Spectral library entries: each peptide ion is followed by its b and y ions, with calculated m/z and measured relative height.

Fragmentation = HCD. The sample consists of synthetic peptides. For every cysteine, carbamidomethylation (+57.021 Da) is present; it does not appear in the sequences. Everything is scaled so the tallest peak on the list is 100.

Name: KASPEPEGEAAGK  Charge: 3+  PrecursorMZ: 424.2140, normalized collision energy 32
147.113 40 y1
200.139 11 b2
204.134 37 y2
275.171 26 y3
287.171 37 b3
346.208 33 y4
379.688 46 y8++
384.224 29 b4
513.267 100 b5
532.273 79 y6
661.315 41 y7
758.368 35 y8

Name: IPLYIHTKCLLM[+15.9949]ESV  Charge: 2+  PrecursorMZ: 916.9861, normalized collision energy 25
205.118 21 y2
211.144 69 b2
324.228 36 b3
481.196 47 y4
487.292 85 b4
594.280 27 y5
600.376 47 b5
737.434 54 b6
750.409 53 b12++
811.918 23 y13++
814.931 74 b13++
838.482 37 b7
858.447 100 b14++
860.444 82 y14++
995.490 22 y8
1096.538 39 y9
1233.597 82 y10
1239.692 40 b10
1346.681 45 y11
1352.776 60 b11

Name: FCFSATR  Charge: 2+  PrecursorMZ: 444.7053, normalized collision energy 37
175.119 25 y1
276.167 6 y2
308.106 17 b2
347.204 11 y3
371.171 2 y6++
434.236 54 y4
455.175 1 b3
581.304 100 y5
741.335 43 y6

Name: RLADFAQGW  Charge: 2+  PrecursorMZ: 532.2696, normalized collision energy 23
205.097 42 y1
262.119 94 y2
270.192 1 b2
302.166 1 b5++
337.685 10 b6++
341.230 3 b3
390.177 12 y3
401.714 6 b7++
430.225 12 b8++
456.257 7 b4
461.214 4 y4
603.325 18 b5
608.283 1 y5
674.362 41 b6
723.310 1 y6
794.347 1 y7
802.421 100 b7
859.442 49 b8

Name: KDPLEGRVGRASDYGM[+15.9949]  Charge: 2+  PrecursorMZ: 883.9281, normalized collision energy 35
166.053 12 y1
223.075 4 y2
244.129 6 b2
341.182 2 b3
454.266 1 b4
554.815 3 b10++
583.309 3 b5
592.777 6 y11++
691.363 47 b13++
762.367 100 y14++
801.405 4 b15++
819.881 4 y15++
872.357 2 y8
971.425 2 y9

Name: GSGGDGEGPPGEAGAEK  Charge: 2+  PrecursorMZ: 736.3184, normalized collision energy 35
145.061 6 b2
147.113 9 y1
202.082 5 b3
259.104 9 b4
276.155 8 y2
347.193 4 y3
374.131 12 b5
404.214 21 y4
428.214 17 y9++
456.725 4 y10++
475.251 27 y5
560.195 9 b7
604.294 5 y6
617.216 4 b8
661.315 13 y7
758.368 46 y8
855.421 82 y9
912.442 100 y10
1041.485 10 y11
1098.506 23 y12
1213.533 5 y13

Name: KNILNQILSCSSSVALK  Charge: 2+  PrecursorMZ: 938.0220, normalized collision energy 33
147.113 45 y1
243.145 17 b2
260.197 36 y2
331.234 71 y3
356.229 37 b3
430.302 14 y4
469.313 39 b4
517.334 17 y5
583.356 24 b5
604.366 9 y6
691.398 25 y7
711.415 29 b6
824.499 43 b7
851.429 27 y8
1024.615 6 b9
1051.545 100 y10
1164.629 46 y11
1292.688 35 y12
1406.731 46 y13
1519.815 19 y14

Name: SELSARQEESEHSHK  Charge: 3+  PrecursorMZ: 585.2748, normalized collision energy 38
147.113 7 y1
217.082 100 b2
254.635 4 y4++
284.172 32 y2
371.204 21 y3
508.263 12 y4
669.313 21 y11++
692.310 4 b12++
712.829 80 y12++
724.337 16 y6
769.371 88 y13++
833.893 9 y14++
1030.480 20 b9

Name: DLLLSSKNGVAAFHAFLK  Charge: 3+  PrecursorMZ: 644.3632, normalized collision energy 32
147.113 54 y1
229.118 100 b2
260.197 27 y2
342.202 63 b3
407.265 13 y3
452.756 7 y8++
455.286 27 b4
478.302 15 y4
530.801 17 y10++
587.822 14 y11++
615.361 26 y5
651.870 9 y12++
695.385 21 y13++
727.394 10 b14++
738.902 64 y14++
762.430 20 y6
795.444 77 y15++
833.467 22 y7
836.446 17 b16++
851.986 39 y16++
904.504 37 y8
928.510 24 b9
1174.637 14 y11

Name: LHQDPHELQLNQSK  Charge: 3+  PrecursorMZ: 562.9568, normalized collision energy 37
147.113 31 y1
234.145 19 y2
251.150 100 b2
362.203 7 y3
364.677 12 b6++
379.209 15 b3
429.199 12 b7++
476.246 17 y4
485.741 4 b8++
494.236 43 b4
548.791 35 y9++
589.330 17 y5
597.317 36 y10++
717.389 12 y6
830.473 25 y7
959.516 26 y8

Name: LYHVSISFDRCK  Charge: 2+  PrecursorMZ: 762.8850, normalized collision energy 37
147.113 3 y1
277.155 2 b2
307.143 8 y2
414.214 90 b3
463.245 26 y3
513.282 6 b4
556.282 2 y9++
578.271 4 y4
600.314 2 b5
624.811 10 y10++
706.343 7 y11++
725.340 6 y5
812.372 27 y6
925.456 18 y7
1012.488 100 y8
1111.556 53 y9
1248.615 10 y10